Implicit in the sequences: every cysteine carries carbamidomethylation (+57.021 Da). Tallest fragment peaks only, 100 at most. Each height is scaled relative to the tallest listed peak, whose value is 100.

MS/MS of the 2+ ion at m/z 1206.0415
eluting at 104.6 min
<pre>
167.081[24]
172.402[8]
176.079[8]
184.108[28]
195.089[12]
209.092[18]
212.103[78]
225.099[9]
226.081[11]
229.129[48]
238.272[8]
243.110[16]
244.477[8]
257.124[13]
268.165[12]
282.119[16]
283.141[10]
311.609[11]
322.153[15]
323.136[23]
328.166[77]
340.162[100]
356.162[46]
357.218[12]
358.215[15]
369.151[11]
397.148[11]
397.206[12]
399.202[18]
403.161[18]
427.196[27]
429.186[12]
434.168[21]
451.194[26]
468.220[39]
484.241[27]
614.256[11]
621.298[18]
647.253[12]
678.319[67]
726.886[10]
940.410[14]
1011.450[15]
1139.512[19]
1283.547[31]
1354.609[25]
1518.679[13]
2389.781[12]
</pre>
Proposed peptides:
1) (pyro)-QPFAPNQQYAGSGAAFDGHSSYK (prob. 99%)
Modifications: cyclisation to pyroglutamate on the N-terminus
Elemental formula: C108H147N29O35
Precursor error: +2.9 ppm
Matched intensity: 55%
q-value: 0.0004
Species: Chlamydomonas reinhardtii
Identified fragments: y3 (397.206), y4 (484.241), y5 (621.298), y6 (678.319), y8 (940.410), y9 (1011.450), y11 (1139.512), y13 (1283.547), y14 (1354.609), b2 (209.092), b3 (356.162), b4 (427.196), a3 (328.166), a4 (399.202), int(GHS) (282.119), int(APN) (283.141), int(PNQ) (340.162), int(GHSS) (369.151), int(DGHS) (397.148), int(PNQQ) (468.220)

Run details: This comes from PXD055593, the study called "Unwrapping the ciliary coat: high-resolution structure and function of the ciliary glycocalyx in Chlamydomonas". Species: Chlamydomonas reinhardtii. Isolated cilia lysed in Tris/SDS buffer with sonication, 60 µg protein digested with trypsin and desalted; nano-LC on a 50 cm C18 column, Q Exactive HF, in-source collision-induced dissociation MS/MS for N-glycopeptide identification. Recorded for this sample: strain: M32; genotype: wild type; material: isolated cilia. Proteolysis was carried out with trypsin. Which instrument and fragmentation? Q Exactive HF and HCD.